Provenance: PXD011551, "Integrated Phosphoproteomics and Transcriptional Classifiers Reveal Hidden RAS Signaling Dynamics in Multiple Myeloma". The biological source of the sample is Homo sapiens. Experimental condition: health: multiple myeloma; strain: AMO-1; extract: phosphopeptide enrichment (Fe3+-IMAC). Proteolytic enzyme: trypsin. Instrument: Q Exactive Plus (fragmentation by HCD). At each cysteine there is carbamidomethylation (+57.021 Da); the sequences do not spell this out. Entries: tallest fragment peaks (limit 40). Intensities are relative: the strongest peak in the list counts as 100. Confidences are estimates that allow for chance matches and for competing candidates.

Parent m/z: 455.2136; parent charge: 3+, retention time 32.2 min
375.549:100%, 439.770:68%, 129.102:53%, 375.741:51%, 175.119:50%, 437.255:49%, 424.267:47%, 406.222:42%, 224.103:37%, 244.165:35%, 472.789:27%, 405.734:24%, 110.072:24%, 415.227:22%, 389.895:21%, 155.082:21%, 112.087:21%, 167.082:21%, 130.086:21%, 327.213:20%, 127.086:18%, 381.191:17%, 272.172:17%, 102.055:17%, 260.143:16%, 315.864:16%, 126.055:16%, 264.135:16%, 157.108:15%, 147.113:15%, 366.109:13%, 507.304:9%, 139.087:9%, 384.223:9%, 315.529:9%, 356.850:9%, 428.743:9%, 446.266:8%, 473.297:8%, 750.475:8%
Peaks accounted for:
112.087  imm. R-NH3
155.082  b2-H3PO4
157.108  y1-H2O
175.119  y1
315.529  y8+++
327.213  y5++
375.741  y6++
424.267  y7++
472.789  y8++
507.304  y9-H3PO4++
750.475  y6
Peptide candidates:
1. T(+79.97)AS(+79.97)PPPPPKRR | 0.99
Formula: C53H92N18O20P2 | Error: -1.5 ppm | Intensity explained: 28% | Organism: Homo sapiens | Precursor neutral mass: 1362.619 Da | Order not shown by the fragments: T1-S3, P7-R10